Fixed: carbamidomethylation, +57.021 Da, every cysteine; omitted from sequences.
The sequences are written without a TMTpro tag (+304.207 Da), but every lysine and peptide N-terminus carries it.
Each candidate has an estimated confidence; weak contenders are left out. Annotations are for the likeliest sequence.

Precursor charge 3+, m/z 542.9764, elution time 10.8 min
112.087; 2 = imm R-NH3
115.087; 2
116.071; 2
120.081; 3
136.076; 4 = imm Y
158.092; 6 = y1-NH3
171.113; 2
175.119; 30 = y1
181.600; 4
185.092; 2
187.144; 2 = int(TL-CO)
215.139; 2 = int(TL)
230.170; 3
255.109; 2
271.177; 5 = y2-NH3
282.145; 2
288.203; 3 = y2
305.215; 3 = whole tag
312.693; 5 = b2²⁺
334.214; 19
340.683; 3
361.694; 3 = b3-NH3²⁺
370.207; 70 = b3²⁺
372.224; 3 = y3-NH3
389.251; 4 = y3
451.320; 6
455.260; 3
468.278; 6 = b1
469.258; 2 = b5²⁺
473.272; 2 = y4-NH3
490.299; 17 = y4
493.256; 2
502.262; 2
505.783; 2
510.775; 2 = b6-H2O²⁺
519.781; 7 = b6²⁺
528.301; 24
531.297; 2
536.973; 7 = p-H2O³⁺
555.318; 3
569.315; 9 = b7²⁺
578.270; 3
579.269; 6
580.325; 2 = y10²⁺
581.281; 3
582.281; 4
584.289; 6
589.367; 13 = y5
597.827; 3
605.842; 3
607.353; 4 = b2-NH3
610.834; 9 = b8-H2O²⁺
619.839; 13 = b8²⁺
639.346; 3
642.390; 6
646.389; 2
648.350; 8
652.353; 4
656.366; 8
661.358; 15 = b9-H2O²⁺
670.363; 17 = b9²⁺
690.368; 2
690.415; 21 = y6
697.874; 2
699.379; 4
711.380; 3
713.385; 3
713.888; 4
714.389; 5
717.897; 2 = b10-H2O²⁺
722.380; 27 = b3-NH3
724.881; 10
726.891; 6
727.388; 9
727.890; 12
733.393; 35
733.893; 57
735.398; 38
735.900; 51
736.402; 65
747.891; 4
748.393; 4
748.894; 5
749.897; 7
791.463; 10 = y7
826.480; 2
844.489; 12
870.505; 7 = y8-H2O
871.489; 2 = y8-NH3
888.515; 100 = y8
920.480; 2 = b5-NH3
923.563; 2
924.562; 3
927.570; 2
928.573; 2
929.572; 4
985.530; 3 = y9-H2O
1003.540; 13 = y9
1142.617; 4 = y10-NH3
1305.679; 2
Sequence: YRDPTTVTTLR
Chance of being right: 99%
Not ruled out: none
Mods: only the fixed ones; Chemical formula: C65[13C]7H120N18[15N]2O22; Calculated monoisotopic mass: 1625.9062 Da; Mass error: +0.7 ppm; Intensity explained: 48%; Bonds covered: 10 of 10; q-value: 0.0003; Order not shown by the fragments: none

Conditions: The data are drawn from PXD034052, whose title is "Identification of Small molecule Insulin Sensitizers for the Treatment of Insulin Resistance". Organism of origin: Mus musculus. Proteolytic enzyme: trypsin. Peptides were fragmented with HCD and the spectra were recorded on Orbitrap Eclipse.